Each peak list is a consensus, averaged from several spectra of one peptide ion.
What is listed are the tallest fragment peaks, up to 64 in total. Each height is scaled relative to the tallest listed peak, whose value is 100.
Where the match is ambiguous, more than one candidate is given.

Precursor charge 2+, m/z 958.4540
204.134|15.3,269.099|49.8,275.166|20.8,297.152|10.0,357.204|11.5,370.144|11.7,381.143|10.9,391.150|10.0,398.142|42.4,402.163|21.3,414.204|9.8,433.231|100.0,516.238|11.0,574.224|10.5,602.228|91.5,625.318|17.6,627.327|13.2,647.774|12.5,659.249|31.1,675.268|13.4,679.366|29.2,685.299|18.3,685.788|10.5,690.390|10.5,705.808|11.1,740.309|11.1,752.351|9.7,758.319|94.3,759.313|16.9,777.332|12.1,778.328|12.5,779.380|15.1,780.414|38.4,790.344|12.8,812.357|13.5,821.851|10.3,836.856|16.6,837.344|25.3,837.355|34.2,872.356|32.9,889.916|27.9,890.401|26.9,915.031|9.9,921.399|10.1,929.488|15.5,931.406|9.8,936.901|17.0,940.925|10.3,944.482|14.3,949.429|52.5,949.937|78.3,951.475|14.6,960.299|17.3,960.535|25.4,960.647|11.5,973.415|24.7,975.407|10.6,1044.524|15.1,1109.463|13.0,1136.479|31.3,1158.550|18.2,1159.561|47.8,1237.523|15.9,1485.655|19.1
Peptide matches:
  HMEGFGVNTYTFVSAAGK - 99%
Modified residues: none
Molecular formula: C86H126N22O26S
Monoisotopic mass: 1914.8934 Da
Cleavages seen: 13 of 17
Protein match: Catalase isozyme 3 (CAT3, P18123)
Order taken from the database: G4-F5, F12-V13, S14-A15, G17-K18
Identified fragments:
204.134|15.3 "y2",269.099|49.8 "b2",275.166|20.8 "y3",297.152|10.0 "?",357.204|11.5 "?",370.144|11.7 "a3",381.143|10.9 "?",391.150|10.0 "internal EGFG",398.142|42.4 "b3",402.163|21.3 "?",414.204|9.8 "?",433.231|100.0 "y5",516.238|11.0 "?",574.224|10.5 "?",602.228|91.5 "b5",625.318|17.6 "?",627.327|13.2 "?",647.774|12.5 "?",659.249|31.1 "b6",675.268|13.4 "?",679.366|29.2 "y7",685.299|18.3 "?",685.788|10.5 "?",690.390|10.5 "?",705.808|11.1 "?",740.309|11.1 "b7-H2O",752.351|9.7 "?",758.319|94.3 "b7",759.313|16.9 "b7 M+1",777.332|12.1 "b14-NH3 2+",778.328|12.5 "?",779.380|15.1 "?",780.414|38.4 "y8",790.344|12.8 "?",812.357|13.5 "b15-H2O 2+",821.851|10.3 "?",836.856|16.6 "?",837.344|25.3 "?",837.355|34.2 "?",872.356|32.9 "b8",889.916|27.9 "y17 2+",890.401|26.9 "?",915.031|9.9 "?",921.399|10.1 "?",929.488|15.5 "?",931.406|9.8 "?",936.901|17.0 "?",940.925|10.3 "?",944.482|14.3 "?",949.429|52.5 "precursor-H2O 2+",949.937|78.3 "precursor-NH3 2+",951.475|14.6 "?",960.299|17.3 "?",960.535|25.4 "?",960.647|11.5 "?",973.415|24.7 "b9",975.407|10.6 "?",1044.524|15.1 "y10",1109.463|13.0 "?",1136.479|31.3 "b10",1158.550|18.2 "y11",1159.561|47.8 "?",1237.523|15.9 "b11",1485.655|19.1 "?"

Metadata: The sample was sourced from Zea mays. How were the ions fragmented? By CID.